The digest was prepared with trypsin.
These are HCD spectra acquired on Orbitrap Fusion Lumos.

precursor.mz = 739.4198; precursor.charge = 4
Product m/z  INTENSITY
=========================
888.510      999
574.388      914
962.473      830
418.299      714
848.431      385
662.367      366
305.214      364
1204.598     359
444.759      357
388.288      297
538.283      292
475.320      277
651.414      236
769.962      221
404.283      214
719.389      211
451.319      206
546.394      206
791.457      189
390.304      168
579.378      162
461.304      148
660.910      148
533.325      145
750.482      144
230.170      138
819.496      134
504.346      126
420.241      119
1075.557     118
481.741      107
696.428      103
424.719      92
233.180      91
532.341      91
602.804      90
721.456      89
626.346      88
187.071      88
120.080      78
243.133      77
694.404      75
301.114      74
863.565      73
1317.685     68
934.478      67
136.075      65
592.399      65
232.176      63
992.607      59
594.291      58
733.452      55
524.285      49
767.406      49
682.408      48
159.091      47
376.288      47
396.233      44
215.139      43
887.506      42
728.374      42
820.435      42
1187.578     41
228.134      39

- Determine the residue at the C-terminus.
  K, that is, lysine.

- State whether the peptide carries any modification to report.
  Yes, the peptide is modified: a TMTpro tag on the N-terminus, a TMTpro tag on K13 and a TMTpro tag on K18.

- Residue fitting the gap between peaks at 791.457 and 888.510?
  Gap of 97.053 observed, consistent with residue mass 97.053 for proline (P).

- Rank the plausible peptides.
  - (+304.21)-DLEGENIEIVFAK(+304.21)PPDQK(+304.21) 0.99

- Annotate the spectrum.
  120.080: imm. F
187.071: internal EG
215.139: internal LE-CO
228.134: internal NI
243.133: internal LE
301.114: internal GEN
305.214: intact tag
396.233: y4^2
420.241: b1
444.759: y5^2
451.319: y1
504.346: internal AK(+304.21)
533.325: b2
579.378: y2
651.414: internal FAK(+304.21)
660.910: y6^2
662.367: b3
694.404: y3
696.428: y7^2
719.389: b4
750.482: internal VFAK(+304.21)
769.962: y8^2
791.457: y4
819.496: y9^2
820.435: a5
848.431: b5
888.510: y5
934.478: a6
962.473: b6
1075.557: b7
1187.578: b8-NH3
1204.598: b8
1317.685: b9

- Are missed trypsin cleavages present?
  No missed cleavages.

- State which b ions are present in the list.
  b1, b2, b3, b4, b5, b6, b7, b8 and b9.